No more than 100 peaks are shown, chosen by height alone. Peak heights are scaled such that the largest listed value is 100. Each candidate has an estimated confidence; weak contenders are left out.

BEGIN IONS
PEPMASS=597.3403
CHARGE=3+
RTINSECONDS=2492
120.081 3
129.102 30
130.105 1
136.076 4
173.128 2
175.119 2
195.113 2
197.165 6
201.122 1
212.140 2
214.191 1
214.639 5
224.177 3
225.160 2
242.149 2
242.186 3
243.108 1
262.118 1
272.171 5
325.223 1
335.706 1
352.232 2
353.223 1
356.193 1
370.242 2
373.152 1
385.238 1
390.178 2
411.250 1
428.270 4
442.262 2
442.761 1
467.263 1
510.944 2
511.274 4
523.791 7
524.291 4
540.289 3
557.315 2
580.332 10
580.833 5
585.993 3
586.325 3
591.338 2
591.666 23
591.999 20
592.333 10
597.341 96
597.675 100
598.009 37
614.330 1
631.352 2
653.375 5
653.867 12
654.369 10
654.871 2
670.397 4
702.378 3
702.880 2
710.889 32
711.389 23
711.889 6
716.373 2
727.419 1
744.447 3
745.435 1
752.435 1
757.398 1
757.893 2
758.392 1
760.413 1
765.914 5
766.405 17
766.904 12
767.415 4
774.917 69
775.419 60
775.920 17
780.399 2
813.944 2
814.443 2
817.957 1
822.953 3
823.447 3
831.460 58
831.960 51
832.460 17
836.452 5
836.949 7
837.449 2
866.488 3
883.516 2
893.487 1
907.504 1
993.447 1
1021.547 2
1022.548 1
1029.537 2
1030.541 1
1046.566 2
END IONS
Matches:
#1 KLQNFLYNVLERPR: 0.99
Precursor mass error: -0.5 ppm; Bond coverage: 13 of 13; Precursor neutral mass: 1788.999 Da; Order taken from the database: none
Peaks accounted for:
120.08 F immonium
136.08 Y immonium
175.12 y1
214.19 a2
214.64 y3²⁺
224.18 b2-H2O
225.16 b2-NH3
242.15 internal-LQ
242.19 b2
243.11 internal-QN
262.12 internal-NF
272.17 y2
335.71 y5²⁺
352.23 b3-H2O
353.22 b3-NH3
356.19 internal-LQN
370.24 b3
385.24 y6²⁺
390.18 internal-QNF
411.25 y3-NH3
428.27 y3
442.26 y7²⁺
442.76 y7²⁺ 13C
467.26 b4-NH3
511.27 b8²⁺
523.79 y8²⁺
524.29 y8²⁺ 13C
540.29 y4-NH3
557.32 y4
580.33 y9²⁺
580.83 y9²⁺ 13C
591.34 p-H2O³⁺
591.67 p-NH3³⁺
592.00 p-NH3³⁺ 13C
592.33 p-NH3³⁺ 13C2
597.34 p³⁺
597.68 p³⁺ 13C
598.01 p³⁺ 13C2
614.33 b5-NH3
631.35 b5
653.38 y5-NH3
653.87 y10²⁺
654.37 y10²⁺ 13C
654.87 y10²⁺ 13C2
670.40 y5
702.38 y11-NH3²⁺
702.88 y11-NH3²⁺ 13C
710.89 y11²⁺
711.39 y11²⁺ 13C
711.89 y11²⁺ 13C2
727.42 b6-NH3
744.45 b6
752.44 y6-NH3
765.91 y12-H2O²⁺
766.41 y12-NH3²⁺
766.90 y12-NH3²⁺ 13C
774.92 y12²⁺
775.42 y12²⁺ 13C
775.92 y12²⁺ 13C2
822.95 y13-NH3²⁺
823.45 y13-NH3²⁺ 13C
831.46 y13²⁺
831.96 y13²⁺ 13C
832.46 y13²⁺ 13C2
866.49 y7-NH3
883.52 y7
907.50 b7
1021.55 b8
1022.55 b8 13C
1029.54 y8-NH3
1030.54 y8-NH3 13C
1046.57 y8

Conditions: Sample details: run type: standard. For these spectra the fragmentation method was HCD. Origin: chemical peptide synthesis.